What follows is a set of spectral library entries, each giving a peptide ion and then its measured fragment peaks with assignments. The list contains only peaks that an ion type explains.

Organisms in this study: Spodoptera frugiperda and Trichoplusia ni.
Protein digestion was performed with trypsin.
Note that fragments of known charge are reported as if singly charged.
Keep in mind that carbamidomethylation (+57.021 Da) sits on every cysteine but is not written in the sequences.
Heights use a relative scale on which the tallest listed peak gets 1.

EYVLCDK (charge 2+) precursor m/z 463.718
(129.103 0.06) (y1-H2O)
(130.087 0.02) (y1-NH3)
(133.043 0.03) (immonium C(cam))
(136.076 0.24) (immonium Y)
(147.113 0.14) (y1)
(185.165 0.08) (VL-CO internal)
(213.161 0.03) (VL internal)
(262.140 0.29) (y2)
(265.118 0.45) (a2)
(274.121 0.03) (LC internal)
(275.104 0.08) (b2-H2O)
(276.065 0.09) (CD internal)
(293.113 0.08) (b2)
(373.192 0.03) (VLC internal)
(374.172 0.05) (b3-H2O)
(404.157 0.04) (y3-H2O)
(405.146 0.04) (y3-NH3)
(422.171 0.80) (y3)
(535.256 1.00) (y4)
(634.324 0.65) (y5)
Probability correct: 0.98

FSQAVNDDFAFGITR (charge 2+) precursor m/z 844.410
(120.081 0.15) (immonium F)
(172.108 0.02) (QA-CO internal)
(175.119 0.07) (y1)
(200.103 0.07) (QA internal)
(216.098 0.03) (SQ internal)
(276.167 0.09) (y2)
(287.137 0.08) (SQA internal)
(299.172 0.03) (QAV internal)
(345.156 0.11) (b3-H2O)
(363.168 0.09) (b3)
(434.207 0.13) (b4)
(446.275 0.09) (y4)
(593.342 0.10) (y5)
(664.380 0.08) (y6)
(718.351 0.03) (y13-H2O++)
(811.446 0.21) (y7)
(926.477 0.25) (y8)
(1041.501 0.25) (y9)
(1138.519 0.10) (y10-NH3)
(1155.543 1.00) (y10)
(1254.622 0.35) (y11)
(1325.649 0.26) (y12)
(1453.723 0.03) (y13)
Probability correct: 0.99

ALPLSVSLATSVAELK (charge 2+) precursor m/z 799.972
(147.112 0.08) (y1)
(157.133 0.08) (a2)
(183.149 0.44) (LP-CO internal)
(185.129 0.07) (b2)
(211.144 0.30) (LP internal)
(260.196 0.11) (y2)
(280.167 0.38) (PLS-H2O internal)
(282.182 0.08) (b3)
(298.177 0.28) (PLS internal)
(460.281 0.09) (y4)
(747.430 0.14) (y7)
(818.461 0.40) (y8)
(931.547 0.12) (y9)
(1018.581 0.98) (y10)
(1117.650 0.10) (y11)
(1204.691 1.00) (y12)
Probability correct: 0.99

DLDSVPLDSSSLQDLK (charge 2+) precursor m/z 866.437
(129.102 0.01) (y1-H2O)
(147.113 0.01) (y1)
(183.150 0.02) (PL-CO internal)
(201.124 0.21) (a2)
(203.066 0.02) (DS internal)
(211.143 0.01) (PL internal)
(229.119 0.24) (b2)
(260.197 0.02) (y2)
(284.159 0.01) (SVP internal)
(326.133 0.02) (b3-H2O)
(326.172 0.05) (PLD internal)
(344.145 0.11) (b3)
(357.180 0.01) (LQD internal)
(375.225 0.02) (y3)
(413.165 0.28) (b4-H2O)
(431.179 0.09) (b4)
(503.284 0.04) (y4)
(512.232 0.07) (b5-H2O)
(601.819 0.01) (y11++)
(616.366 0.02) (y5)
(703.400 0.02) (y6)
(790.438 0.01) (y7)
(877.465 0.10) (y8)
(992.493 0.11) (y9)
(1105.571 0.01) (y10)
(1184.622 0.04) (y11-H2O)
(1185.601 0.02) (y11-NH3)
(1202.627 1.00) (y11)
Probability correct: 0.99

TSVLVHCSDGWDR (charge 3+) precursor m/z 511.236
(159.091 0.03) (immonium W)
(161.093 0.17) (a2)
(171.077 0.04) (b2-H2O)
(175.119 0.29) (y1)
(189.087 0.17) (b2)
(533.252 0.14) (y4)
(715.833 0.07) (y12++)
(735.310 0.13) (y6)
(895.343 0.60) (y7)
(1032.398 1.00) (y8)
(1131.463 0.23) (y9)
(1244.551 0.24) (y10)
(1343.610 0.19) (y11)
Probability correct: 0.99